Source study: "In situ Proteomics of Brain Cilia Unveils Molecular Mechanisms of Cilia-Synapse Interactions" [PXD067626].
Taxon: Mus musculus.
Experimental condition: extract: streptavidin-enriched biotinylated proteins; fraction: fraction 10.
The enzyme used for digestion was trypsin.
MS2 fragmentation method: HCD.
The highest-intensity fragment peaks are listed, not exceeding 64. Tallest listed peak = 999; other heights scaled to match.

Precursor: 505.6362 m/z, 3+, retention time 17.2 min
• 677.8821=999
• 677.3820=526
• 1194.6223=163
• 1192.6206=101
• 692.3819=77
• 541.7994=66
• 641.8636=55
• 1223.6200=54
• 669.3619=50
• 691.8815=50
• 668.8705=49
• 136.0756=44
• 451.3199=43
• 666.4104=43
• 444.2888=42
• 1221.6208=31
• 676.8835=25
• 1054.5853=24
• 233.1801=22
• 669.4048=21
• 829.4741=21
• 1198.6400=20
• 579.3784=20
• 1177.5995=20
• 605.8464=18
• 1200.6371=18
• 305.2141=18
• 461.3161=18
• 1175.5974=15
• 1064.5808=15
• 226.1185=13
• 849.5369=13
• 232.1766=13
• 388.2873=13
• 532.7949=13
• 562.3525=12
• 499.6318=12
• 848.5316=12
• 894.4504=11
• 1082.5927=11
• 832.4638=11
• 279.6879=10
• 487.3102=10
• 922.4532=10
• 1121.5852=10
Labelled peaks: {"136.08": "Imm-Y", "279.69": "b2++", "305.21": "intact tag", "451.32": "y1", "461.32": "b1", "499.63": "precursor-H2O+++", "532.79": "b6++", "562.35": "y2-NH3", "579.38": "y2", "666.41": "y3", "669.40": "b3-NH3", "829.47": "y4", "832.46": "b4-NH3", "1054.59": "y6", "1064.58": "b6"}
Call: [TMTpro]-RPQYSQK[TMTpro]
Probability: 90%
Modifications: a TMTpro tag on the N-terminus and a TMTpro tag on K7
Formula: C55[13C]14H113N15[15N]4O18
Theoretical neutral mass: 1513.8862 Da
Mass error: +0.4 ppm
Intensity explained: 11%
Backbone bonds with an ion: 6 of 6
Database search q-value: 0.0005
Protein: Protein furry homolog (Fry, E9Q8I9)
Position in protein: 2393-2399
Order taken from the database: none